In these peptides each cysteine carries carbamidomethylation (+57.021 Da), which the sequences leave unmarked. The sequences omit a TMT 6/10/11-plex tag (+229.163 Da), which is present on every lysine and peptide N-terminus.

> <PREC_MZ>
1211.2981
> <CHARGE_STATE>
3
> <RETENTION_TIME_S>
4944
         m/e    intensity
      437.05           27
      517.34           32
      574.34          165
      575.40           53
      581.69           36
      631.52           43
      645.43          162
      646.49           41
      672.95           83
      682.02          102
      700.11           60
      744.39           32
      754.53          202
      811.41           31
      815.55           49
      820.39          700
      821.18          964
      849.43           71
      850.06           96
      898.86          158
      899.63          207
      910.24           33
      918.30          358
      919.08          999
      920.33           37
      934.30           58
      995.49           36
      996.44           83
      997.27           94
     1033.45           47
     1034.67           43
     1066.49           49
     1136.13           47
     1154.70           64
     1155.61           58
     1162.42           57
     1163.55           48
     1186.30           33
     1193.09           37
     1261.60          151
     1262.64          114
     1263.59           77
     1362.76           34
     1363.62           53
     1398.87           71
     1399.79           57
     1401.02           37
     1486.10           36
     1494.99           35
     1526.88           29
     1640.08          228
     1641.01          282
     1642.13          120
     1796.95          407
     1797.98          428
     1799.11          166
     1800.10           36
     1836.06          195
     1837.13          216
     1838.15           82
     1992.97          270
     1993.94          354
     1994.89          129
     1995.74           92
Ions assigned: a3 = 517.34 | y3 = 574.34 | y3 M+1 = 575.40 | y4 = 645.43 | y4 M+1 = 646.49 | b10++ = 682.02 | y11++ = 700.11 | y5 = 744.39 | y6 = 815.55 | y14++ = 820.39 | b13++ = 849.43 | b14++ = 898.86 | y16++ = 918.30 | y18++ = 996.44 | b7 = 1033.45 | y9 = 1154.70 | y9 M+1 = 1155.61 | b8 = 1162.42 | b8 M+1 = 1163.55 | y21++ = 1186.30 | b9 = 1261.60 | b9 M+1 = 1262.64 | b10 = 1362.76 | y11 = 1398.87 | y11 M+1 = 1399.79 | y14 = 1640.08 | b14 = 1796.95 | b14 M+1 = 1797.98 | y16 = 1836.06 | y16 M+1 = 1837.13 | b16 = 1992.97 | b16 M+1 = 1993.94
Possible sequences:
  EEGPYEVEVTYDGVPVPGSPFPLEAVAPTK, 99%
Formula: C162[13C]8H257N33[15N]2O52
Theoretical neutral mass: 3630.8751 Da
Error: -0.7 ppm
Explained intensity: 53%
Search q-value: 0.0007
Protein: Filamin-A (FLNA, P21333)
Position in protein: 1037-1066
Organism: Homo sapiens
Neutral mass: 3630.872 Da
Residues the ladder does not order: E1-V7, Y11-D12, P15-V16, P17-S19, P20-F21, P22-E24, P28-K30

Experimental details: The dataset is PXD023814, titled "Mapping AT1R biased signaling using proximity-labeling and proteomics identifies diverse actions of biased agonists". Origin (species): Homo sapiens. Proteins were cut into peptides with trypsin. The peptide ions were fragmented by CID. Fragment masses are of low resolution, good to about 0.5 m/z.